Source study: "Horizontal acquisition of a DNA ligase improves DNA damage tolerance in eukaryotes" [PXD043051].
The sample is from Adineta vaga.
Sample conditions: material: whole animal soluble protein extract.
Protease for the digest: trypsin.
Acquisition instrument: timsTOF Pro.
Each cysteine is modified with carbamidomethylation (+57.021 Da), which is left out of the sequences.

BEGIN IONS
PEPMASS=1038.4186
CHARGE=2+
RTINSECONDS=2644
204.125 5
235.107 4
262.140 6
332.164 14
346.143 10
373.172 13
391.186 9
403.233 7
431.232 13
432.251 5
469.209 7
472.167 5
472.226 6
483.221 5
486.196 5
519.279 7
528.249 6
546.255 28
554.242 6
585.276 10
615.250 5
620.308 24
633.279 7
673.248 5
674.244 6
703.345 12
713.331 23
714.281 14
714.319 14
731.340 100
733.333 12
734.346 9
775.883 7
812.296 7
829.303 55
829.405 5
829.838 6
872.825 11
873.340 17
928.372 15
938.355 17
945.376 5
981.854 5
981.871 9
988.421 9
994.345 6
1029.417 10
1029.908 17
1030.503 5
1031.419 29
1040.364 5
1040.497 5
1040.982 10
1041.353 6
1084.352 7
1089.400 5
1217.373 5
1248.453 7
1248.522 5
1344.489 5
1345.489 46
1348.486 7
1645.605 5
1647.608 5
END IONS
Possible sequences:
1. ISMVDGQPCCVN[+0.9840]CYEDK | 0.99
Mods: deamidation on N12
Molecular formula: C83H130N22O32S4
Theoretical neutral mass: 2074.8104 Da
Error: +5.9 ppm
Backbone bonds with an ion: 13 of 16
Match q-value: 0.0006
Measured neutral mass: 2074.823 Da
Residues whose order the peaks leave open: G6-Q7, P8-C9, D16-K17
Peaks accounted for: y2 at 262.140, y3 at 391.186, y4 at 554.242, y5 at 714.281, y6 at 829.303, y7 at 928.372, y10 at 1345.489, y10++ at 673.248, y13 at 1645.605, y14++ at 872.825, y15++ at 938.355, y16++ at 981.871, b3 at 332.164, b4 at 431.232, b5 at 546.255, b7 at 731.340, b9 at 988.421, y3-H2O at 373.172, b5-H2O at 528.249, b6-H2O at 585.276, b7-H2O at 713.331, b7-NH3 at 714.319, a7 at 703.345, parent-H2O++ at 1029.417, parent-NH3++ at 1029.908, MVD internal at 346.143